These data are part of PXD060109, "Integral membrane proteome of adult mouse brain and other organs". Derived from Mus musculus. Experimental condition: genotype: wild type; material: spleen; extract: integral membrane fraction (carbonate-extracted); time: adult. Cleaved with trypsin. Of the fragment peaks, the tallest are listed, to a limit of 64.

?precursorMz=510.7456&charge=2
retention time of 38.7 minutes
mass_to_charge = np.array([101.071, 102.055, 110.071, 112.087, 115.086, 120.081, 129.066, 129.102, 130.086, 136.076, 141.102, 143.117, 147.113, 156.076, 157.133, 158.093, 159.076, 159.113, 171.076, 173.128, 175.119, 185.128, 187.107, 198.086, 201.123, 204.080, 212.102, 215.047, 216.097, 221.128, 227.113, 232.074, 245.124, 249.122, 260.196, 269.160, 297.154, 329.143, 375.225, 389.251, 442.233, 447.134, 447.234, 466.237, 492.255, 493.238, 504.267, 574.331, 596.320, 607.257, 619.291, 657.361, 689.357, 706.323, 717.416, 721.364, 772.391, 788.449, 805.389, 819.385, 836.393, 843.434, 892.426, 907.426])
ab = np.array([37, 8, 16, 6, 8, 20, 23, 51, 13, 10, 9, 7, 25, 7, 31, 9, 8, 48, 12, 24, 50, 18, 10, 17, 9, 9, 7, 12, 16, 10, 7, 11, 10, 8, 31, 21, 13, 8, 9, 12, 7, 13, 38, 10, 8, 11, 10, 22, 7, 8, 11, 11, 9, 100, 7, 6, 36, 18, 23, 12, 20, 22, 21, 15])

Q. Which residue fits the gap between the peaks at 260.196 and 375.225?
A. A residue mass of 115.027, that of aspartate (D), matches the observed gap of 115.029.

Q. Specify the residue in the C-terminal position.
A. Lysine [K].

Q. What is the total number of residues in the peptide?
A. Its length is 10 residues.

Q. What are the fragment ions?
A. 147.113 -> y1 +K | 260.196 -> y2 +L | 375.225 -> y3 +D | 504.267 -> y4 +E | 619.291 -> y5 +D | 706.323 -> y6 +S | 805.389 -> y7 +V | 892.426 -> y8 +S | 129.066 -> b2 +GA | 216.097 -> b3 +S | 129.102 -> y1-H2O | 130.086 -> y1-NH3 | 198.086 -> b3-H2O | 297.154 -> b4-H2O | 101.071 -> a2 | 447.134 -> int. SDED | 102.055 -> imm(E)

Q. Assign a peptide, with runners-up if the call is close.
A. GASVSDEDLK
Est. probability: 99%
Next best: none

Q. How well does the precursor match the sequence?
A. The error is -0.5 ppm, given a calculated m/z of 510.7458.

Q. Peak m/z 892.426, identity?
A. m/z: 892.426 | Ion: y8 | Description: the last 8 residues (SVSDEDLK), charge 1+

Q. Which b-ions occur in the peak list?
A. b2 and b3.

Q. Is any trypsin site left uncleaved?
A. None present.